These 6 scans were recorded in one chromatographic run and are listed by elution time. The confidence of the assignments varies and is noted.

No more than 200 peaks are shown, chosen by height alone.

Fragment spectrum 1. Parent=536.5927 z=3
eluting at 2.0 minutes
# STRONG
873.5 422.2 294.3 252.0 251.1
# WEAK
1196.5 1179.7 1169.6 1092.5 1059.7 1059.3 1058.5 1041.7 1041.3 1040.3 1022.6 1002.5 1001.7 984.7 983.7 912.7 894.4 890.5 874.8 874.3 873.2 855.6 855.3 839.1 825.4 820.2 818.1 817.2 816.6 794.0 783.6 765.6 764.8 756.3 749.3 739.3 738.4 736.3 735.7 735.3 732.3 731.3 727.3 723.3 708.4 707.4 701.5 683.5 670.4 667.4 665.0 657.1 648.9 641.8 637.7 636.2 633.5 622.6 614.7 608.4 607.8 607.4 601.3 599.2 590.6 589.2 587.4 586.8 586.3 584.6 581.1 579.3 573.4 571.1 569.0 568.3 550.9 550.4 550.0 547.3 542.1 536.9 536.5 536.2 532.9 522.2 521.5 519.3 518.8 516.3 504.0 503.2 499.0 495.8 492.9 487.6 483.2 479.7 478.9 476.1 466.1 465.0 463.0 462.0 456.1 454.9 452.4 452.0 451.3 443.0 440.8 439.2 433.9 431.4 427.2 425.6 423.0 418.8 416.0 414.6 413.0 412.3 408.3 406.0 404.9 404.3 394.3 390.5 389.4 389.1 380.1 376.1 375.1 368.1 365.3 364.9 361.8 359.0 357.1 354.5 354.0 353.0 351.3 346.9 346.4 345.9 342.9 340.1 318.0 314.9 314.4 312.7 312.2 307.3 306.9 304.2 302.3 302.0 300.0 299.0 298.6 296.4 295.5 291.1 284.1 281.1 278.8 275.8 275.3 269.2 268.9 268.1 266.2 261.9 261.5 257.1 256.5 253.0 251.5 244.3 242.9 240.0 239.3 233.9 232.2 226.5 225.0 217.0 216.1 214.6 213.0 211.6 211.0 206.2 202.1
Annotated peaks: 275.3 -> y2 +KK; 412.3 -> y3 +H; 701.5 -> y6 +DSS; 351.3 -> y6(2+); 873.5 -> y8 +GD; 1058.5 -> y10 +GQ; 294.3 -> b2 +RH; 422.2 -> b3 +Q; 550.4 -> b4 +Q; 607.4 -> b5 +G; 304.2 -> b5(2+); 1022.6 -> b9; 1196.5 -> b11 +SS; 599.2 -> b11(2+); 667.4 -> b12(2+) +H; 404.3 -> b3-18; 266.2 -> a2; 874.3 -> y8 13C
Peptide matches:
- RHQQGQGDDSSHKK (99%)
Elemental formula: C63H102N26O24 | Protein match: Dual specificity tyrosine-phosphorylation-regulated kinase 1A (DYRK1A, Q13627) | Residues: 118-131 | Precursor neutral mass: 1606.756 Da | Order not fixed by the main ion series: R1-H2, G7-D8

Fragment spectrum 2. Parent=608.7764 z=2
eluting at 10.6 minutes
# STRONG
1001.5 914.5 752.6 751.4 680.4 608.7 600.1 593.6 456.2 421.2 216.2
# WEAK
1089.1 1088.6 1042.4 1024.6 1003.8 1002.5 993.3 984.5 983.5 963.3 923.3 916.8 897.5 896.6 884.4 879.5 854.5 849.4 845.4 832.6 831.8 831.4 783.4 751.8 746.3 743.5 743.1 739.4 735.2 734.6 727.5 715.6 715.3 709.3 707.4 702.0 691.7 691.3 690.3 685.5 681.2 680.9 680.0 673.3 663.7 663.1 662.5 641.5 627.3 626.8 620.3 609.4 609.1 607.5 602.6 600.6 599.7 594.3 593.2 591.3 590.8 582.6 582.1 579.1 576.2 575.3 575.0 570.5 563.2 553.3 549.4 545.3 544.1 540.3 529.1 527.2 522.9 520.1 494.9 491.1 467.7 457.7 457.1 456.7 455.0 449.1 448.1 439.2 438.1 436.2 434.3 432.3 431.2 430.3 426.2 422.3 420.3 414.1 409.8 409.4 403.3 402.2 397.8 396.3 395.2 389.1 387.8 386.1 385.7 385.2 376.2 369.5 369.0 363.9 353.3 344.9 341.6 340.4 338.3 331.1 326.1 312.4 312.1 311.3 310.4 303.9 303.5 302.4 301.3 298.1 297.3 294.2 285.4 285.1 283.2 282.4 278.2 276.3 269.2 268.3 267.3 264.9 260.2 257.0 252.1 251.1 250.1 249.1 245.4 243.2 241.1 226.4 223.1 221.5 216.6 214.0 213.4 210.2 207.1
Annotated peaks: 456.2 -> y4; 593.6 -> y5 +H; 680.4 -> y6 +S; 751.4 -> y7 +A; 376.2 -> y7(2+); 914.5 -> y8 +Y; 1001.5 -> y9 +S; 1088.6 -> y10 +S; 216.2 -> b2 +QS; 294.2 -> y2-18; 575.3 -> y5-18; 897.5 -> y8-17; 983.5 -> y9-18; 984.5 -> y9-17; 831.4 -> b8-17; 600.1 -> precursor-18(2+); 1002.5 -> y9 13C
Peptide matches:
- QSSYASHSGHR (99%)
Elemental formula: C49H73N19O18 | Protein match: Ubiquitin carboxyl-terminal hydrolase 54 (USP54, Q70EL1) | Residues: 1644-1654 | Precursor neutral mass: 1215.538 Da | Order not fixed by the main ion series: S8-R11

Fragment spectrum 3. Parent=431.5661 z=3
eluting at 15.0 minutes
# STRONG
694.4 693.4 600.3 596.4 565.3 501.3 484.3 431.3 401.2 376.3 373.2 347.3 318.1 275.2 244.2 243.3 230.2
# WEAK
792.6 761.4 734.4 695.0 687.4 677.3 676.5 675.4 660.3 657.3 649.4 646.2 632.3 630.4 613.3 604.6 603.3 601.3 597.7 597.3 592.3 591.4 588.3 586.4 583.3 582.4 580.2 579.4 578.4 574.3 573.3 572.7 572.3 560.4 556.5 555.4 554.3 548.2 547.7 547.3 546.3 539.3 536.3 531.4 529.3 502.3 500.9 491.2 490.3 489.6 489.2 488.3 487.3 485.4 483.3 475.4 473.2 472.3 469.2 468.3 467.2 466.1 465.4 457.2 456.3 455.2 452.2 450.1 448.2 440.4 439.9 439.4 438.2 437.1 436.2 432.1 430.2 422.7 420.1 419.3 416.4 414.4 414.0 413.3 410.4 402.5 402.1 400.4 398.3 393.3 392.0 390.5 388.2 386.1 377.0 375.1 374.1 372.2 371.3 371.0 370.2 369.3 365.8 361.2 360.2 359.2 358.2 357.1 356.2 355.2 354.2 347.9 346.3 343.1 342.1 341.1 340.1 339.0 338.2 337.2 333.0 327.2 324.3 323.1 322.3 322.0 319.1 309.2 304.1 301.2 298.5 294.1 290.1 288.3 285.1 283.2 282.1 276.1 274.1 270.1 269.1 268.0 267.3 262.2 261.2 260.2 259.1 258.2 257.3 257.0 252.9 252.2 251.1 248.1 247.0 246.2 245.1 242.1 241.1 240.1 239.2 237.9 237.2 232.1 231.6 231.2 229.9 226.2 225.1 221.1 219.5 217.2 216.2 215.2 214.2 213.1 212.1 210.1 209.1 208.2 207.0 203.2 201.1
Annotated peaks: 275.2 -> y2 +KK; 376.3 -> y3 +T; 539.3 -> y4 +Y; 596.4 -> y5 +G; 693.4 -> y6 +P; 347.3 -> y6(2+); 243.3 -> b2 +KN; 372.2 -> b3 +E; 501.3 -> b4 +E; 600.3 -> b5 +V; 354.2 -> b3-18; 355.2 -> b3-17; 502.3 -> b4 13C; 597.3 -> y5 13C; 601.3 -> b5 13C; 694.4 -> y6 13C
Peptide matches:
- KNEEVPGYTKK (99%)
Elemental formula: C57H93N15O19 | Protein match: 5'-3' exoribonuclease 1 (XRN1, Q8IZH2) | Residues: 962-972 | Precursor neutral mass: 1291.676 Da | Order not fixed by the main ion series: K1-N2

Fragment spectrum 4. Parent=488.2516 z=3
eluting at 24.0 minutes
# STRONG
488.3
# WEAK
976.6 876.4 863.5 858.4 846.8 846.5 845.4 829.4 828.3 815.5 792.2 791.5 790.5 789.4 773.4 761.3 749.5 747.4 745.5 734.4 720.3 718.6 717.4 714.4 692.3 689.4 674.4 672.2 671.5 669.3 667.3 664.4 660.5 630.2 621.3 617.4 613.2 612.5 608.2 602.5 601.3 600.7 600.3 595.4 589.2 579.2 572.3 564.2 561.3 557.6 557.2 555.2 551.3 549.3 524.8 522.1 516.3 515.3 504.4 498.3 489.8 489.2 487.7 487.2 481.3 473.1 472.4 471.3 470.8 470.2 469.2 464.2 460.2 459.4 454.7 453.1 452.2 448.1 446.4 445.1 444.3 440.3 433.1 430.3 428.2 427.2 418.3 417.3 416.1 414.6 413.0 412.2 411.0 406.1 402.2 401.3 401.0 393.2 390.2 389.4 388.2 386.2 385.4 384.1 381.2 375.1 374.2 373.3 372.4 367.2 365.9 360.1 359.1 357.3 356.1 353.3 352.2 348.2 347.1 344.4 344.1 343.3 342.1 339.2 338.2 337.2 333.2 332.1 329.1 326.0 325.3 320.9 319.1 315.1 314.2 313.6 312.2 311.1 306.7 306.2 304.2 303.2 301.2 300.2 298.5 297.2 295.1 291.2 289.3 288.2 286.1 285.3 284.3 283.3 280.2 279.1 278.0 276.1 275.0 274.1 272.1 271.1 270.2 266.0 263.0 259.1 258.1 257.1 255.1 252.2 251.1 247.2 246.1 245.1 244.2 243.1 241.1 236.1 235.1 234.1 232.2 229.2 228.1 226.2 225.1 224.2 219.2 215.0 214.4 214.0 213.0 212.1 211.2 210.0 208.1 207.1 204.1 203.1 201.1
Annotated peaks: 288.2 -> y2 +IR; 401.3 -> y3 +I; 201.1 -> y3(2+); 515.3 -> y4 +N; 612.5 -> y5 +P; 749.5 -> y6 +H; 863.5 -> y7 +N; 976.6 -> y8 +L; 557.6 -> y9(2+) +H; 263.0 -> b2 +MM; 600.3 -> b5 +SHL; 714.4 -> b6 +N; 235.1 -> a2; 516.3 -> y4 13C
Peptide matches:
- MMSHLNHPNIIR (99%)
Elemental formula: C62H103N21O16S2 | Protein match: Mitogen-activated protein kinase kinase kinase 1 (MAP3K1, Q13233) | Residues: 1297-1308 | Precursor neutral mass: 1461.733 Da | Order not fixed by the main ion series: I11-R12

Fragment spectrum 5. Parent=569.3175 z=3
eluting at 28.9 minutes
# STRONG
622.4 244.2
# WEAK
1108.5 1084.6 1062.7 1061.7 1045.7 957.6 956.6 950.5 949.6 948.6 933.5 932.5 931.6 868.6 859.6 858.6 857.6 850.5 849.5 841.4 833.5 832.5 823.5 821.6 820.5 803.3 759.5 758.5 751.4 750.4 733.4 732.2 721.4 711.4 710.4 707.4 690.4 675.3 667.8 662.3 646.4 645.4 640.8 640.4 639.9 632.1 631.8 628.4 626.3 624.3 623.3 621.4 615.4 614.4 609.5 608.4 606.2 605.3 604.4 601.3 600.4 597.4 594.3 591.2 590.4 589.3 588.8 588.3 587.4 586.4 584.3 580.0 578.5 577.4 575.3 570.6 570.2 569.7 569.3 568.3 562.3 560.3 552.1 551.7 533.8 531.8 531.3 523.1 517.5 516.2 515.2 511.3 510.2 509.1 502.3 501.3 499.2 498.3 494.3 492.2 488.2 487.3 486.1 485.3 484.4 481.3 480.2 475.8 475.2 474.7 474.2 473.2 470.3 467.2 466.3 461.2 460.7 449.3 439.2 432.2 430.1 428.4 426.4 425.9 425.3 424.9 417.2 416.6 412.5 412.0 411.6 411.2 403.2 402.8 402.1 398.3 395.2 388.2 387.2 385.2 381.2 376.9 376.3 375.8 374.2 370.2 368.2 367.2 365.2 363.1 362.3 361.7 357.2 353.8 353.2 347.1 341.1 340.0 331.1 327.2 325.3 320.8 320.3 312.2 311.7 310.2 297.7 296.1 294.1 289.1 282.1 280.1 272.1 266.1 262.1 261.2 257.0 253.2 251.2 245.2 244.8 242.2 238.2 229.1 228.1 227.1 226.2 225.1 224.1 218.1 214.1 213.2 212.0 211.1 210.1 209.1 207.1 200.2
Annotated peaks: 218.1 -> y2 +AK; 289.1 -> y3 +A; 820.5 -> y8; 948.6 -> y10 +AG; 1061.7 -> y11 +I; 376.3 -> b3 +FMP; 475.2 -> b4 +V; 645.4 -> b6 +GL; 758.5 -> b7 +I; 402.1 -> y8-17(2+) or y8-18(2+); 646.4 -> b6 13C; 759.5 -> b7 13C; 949.6 -> y10 13C
Peptide matches:
- FMPVGLIAGASLLM[Oxidation]AAK (75%)
- FM[Oxidation]PVGLIAGASLLMAAK (10%)
Precursor neutral mass: 1704.931 Da

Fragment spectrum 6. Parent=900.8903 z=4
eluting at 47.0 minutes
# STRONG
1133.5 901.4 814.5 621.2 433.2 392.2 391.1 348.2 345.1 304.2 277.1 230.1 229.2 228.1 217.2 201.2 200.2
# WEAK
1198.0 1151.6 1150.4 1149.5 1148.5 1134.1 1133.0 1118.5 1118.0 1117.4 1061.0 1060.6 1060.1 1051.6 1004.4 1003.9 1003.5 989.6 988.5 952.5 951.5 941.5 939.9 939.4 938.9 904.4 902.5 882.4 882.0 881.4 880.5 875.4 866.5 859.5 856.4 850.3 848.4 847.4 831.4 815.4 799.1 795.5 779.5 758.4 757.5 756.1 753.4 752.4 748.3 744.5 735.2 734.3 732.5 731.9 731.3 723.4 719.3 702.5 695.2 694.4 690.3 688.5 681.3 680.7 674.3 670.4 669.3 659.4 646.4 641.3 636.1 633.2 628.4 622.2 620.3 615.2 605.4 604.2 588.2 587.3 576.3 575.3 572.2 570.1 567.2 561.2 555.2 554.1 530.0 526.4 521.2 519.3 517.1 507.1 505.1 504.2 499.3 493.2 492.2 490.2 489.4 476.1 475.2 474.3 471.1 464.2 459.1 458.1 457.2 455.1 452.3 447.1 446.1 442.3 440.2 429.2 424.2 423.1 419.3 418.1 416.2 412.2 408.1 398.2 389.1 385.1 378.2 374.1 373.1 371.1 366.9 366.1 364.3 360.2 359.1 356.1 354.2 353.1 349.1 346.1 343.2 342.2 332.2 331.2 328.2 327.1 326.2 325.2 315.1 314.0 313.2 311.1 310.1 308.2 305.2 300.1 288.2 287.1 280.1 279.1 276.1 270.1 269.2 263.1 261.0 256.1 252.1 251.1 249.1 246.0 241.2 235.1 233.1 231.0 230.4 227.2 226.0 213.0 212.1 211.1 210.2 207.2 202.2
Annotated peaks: 304.2 -> y2 +ER; 433.2 -> y3 +E; 561.2 -> y4 +K; 757.5 -> y6 +PV; 814.5 -> y7 +G; 988.5 -> y9 +SS; 1148.5 -> y10 +C[Carbamidomethyl]; 881.4 -> y16(2+); 938.9 -> y17(2+) +D; 1060.1 -> y19(2+) +LE; 228.1 -> b2 +NI; 342.2 -> b3 +N; 457.2 -> b4 +D; 572.2 -> b5 +D; 719.3 -> b6 +F; 210.2 -> b2-18; 211.1 -> b2-17; 440.2 -> b4-17; 555.2 -> b5-17; 200.2 -> a2; 815.4 -> y7 13C
Peptide matches:
- NINDDFEMIDC[Carbamidomethyl]DLEDATKTPDC[Carbamidomethyl]SSGPVKEER (99%)
Elemental formula: C146H230N40O60S3 | Protein match: Retinoblastoma-like protein 1 (RBL1, P28749) | Residues: 897-927 | Precursor neutral mass: 3599.532 Da | Order not fixed by the main ion series: N1-I2, E7-D12, L13-E14, A16-D21, P26-V27, E30-R31

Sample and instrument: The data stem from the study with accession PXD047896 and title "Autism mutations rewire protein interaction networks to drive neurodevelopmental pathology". Material from Homo sapiens was analysed. The study maps protein-protein interactions of 100 high-confidence autism risk genes and of patient-derived missense variants by affinity purification-mass spectrometry in HEK293T cells, with follow-up in Xenopus and human forebrain organoids. Protein abundance was also measured after knockdown in neural progenitor cells. Recorded for this sample: method: Orbitrap Fusion Lumos, label-free. Cleaved with trypsin. The spectra were recorded with HCD fragmentation. Fragment tolerance: 0.5 m/z.